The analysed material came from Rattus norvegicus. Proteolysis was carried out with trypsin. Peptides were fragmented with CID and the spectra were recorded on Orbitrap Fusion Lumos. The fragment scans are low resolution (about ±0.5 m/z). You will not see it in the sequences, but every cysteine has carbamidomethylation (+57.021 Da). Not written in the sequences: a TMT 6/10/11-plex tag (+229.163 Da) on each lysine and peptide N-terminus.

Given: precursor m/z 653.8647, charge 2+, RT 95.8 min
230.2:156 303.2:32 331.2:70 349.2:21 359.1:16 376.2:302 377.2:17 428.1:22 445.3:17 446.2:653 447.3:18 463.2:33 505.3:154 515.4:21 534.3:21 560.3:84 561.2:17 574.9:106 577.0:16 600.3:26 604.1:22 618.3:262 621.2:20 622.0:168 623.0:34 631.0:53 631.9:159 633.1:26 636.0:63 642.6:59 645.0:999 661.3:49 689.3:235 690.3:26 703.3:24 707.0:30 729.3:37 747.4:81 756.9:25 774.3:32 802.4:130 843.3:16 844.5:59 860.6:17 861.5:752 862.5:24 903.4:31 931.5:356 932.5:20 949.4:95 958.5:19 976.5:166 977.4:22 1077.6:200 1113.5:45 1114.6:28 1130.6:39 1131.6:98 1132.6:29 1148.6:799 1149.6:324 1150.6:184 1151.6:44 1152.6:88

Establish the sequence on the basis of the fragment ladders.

The neutral mass calculated from the precursor m/z 653.8647 and charge 2+ is 1305.715 Da.

y-ion series, C-terminus onward, starting at 19.018 (water plus a proton):
y1 376.2: +357.2 = K(+229.16)
y2 505.3: +129.1 = E
y3 618.3: +113.0 = L/I
y4 747.4: +129.1 = E
y5 861.5: +114.1 = N
y6 976.5: +115.0 = D
Final y -> MH+: 330.2 = T with the terminal +229.16

b-ion series, N-terminus onward, starting at 1.007 (a proton):
b1 331.2: +330.2 = T with the terminal +229.16
b2 446.2: +115.0 = D
b3 560.3: +114.1 = N
b4 689.3: +129.0 = E
b5 802.4: +113.1 = L/I
b6 931.5: +129.1 = E
Beyond the last b ion, up to the whole peptide (MH+, less water): 357.2 = K(+229.16)

The spectrum is assigned to TDNELEK, calculated mass 1305.718 Da. Telling L from I takes more than these masses.

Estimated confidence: confident
Annotated peaks: 645.0 (precursor-18^2); 861.5 (y5); 446.2 (b2); 931.5 (b6); 376.2 (y1); 618.3 (y3); 689.3 (b4); 976.5 (y6); 505.3 (y2); 802.4 (b5); 560.3 (b3); 747.4 (y4); 331.2 (b1); 844.5 (y5-17); 661.3 (a4); 729.3 (y4-18); 303.2 (a1); 690.3 (b4 iso1); 600.3 (y3-18); 862.5 (y5 iso1); 428.1 (b2-18); 977.4 (y6 iso1); 932.5 (b6 iso1); 958.5 (y6-18); 447.3 (b2 iso1); 377.2 (y1 iso1); 561.2 (b3 iso1)